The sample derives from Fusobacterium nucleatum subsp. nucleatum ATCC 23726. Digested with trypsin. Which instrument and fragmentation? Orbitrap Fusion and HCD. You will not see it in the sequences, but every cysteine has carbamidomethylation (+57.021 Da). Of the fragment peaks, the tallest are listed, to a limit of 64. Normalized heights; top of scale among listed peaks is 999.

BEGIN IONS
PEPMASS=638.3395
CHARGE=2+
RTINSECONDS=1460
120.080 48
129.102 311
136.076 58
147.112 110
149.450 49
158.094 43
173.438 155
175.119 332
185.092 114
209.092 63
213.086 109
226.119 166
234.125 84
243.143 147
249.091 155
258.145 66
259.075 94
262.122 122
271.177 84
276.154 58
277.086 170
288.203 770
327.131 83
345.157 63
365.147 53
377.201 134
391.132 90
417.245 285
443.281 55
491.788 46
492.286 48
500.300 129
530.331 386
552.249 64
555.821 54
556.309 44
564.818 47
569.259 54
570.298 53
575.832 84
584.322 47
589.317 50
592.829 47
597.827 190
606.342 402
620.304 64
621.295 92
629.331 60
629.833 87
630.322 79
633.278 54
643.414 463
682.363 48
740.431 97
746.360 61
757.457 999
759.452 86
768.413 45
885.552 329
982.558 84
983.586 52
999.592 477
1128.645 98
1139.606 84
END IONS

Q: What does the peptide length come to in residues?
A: The peptide is 10 residues long.

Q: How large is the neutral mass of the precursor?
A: 1274.664 Da. Working: subtract the proton mass 1.00728 from the m/z, then multiply by 2.

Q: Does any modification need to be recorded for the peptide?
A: Modified: yes (oxidation on M1).

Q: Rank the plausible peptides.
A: M(ox)ENKNLLEIR, 99%

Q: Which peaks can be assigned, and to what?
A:
y6: 757.457
y2: 288.203
y8: 999.592
y5: 643.414
p-64(2+): 606.342
y4: 530.331
y1: 175.119
y7: 885.552
y3: 417.245
b2: 277.086
a2: 249.091
internal NK: 243.143
y8(2+): 500.300
b2-64: 213.086
y9: 1128.645
y6-17: 740.431
b2-18: 259.075
b3: 391.132
p-17(2+): 629.833
y2-17: 271.177
y8-17: 982.558
b3-64: 327.131
b6: 746.360
p-18(2+): 629.331
y7(2+): 443.281
y9-18(2+): 555.821
b5: 633.278
y8-17(2+)+i: 492.286
y9(2+): 564.818
y8-17(2+): 491.788
y9-17(2+): 556.309
y1-17: 158.094

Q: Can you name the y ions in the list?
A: y1, y2, y3, y4, y5, y6, y7, y8 and y9.